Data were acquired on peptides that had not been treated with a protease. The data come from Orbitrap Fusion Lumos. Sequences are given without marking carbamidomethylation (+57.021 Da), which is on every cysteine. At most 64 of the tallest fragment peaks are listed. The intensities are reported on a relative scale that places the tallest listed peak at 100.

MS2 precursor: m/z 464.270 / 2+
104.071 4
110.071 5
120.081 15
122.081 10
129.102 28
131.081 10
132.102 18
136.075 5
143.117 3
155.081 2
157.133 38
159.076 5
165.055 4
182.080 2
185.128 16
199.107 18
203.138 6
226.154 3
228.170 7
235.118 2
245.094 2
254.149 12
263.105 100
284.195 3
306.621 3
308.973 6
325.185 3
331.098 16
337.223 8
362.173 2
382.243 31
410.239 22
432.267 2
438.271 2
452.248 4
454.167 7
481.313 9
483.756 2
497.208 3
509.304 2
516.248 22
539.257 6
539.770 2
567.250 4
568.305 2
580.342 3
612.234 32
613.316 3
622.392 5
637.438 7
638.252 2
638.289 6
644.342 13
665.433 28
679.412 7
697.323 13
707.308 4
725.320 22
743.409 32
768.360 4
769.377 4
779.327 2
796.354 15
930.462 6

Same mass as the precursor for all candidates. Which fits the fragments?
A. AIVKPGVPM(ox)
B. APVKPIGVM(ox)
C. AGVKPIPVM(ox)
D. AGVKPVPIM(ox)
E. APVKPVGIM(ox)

AIVKPGVPM(ox) (A). Ion types: b and y; matched: 8 for A, 0 for B, 1 for C, 0 for D and 0 for E.

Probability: 99%
Fragment ions:
263.11	y_2
362.17	y_3
516.25	y_5
644.34	y_6
743.41	y_7
185.13	b_2
284.20	b_3
665.43	b_7
199.11	y_2-CH4SO
245.09	y_2-H2O
452.25	y_5-CH4SO
580.34	y_6-CH4SO
679.41	y_7-CH4SO
157.13	a_2
637.44	a_7
432.27	precursor-CH4SO 2+
254.15	internal PGV
382.24	internal VKPG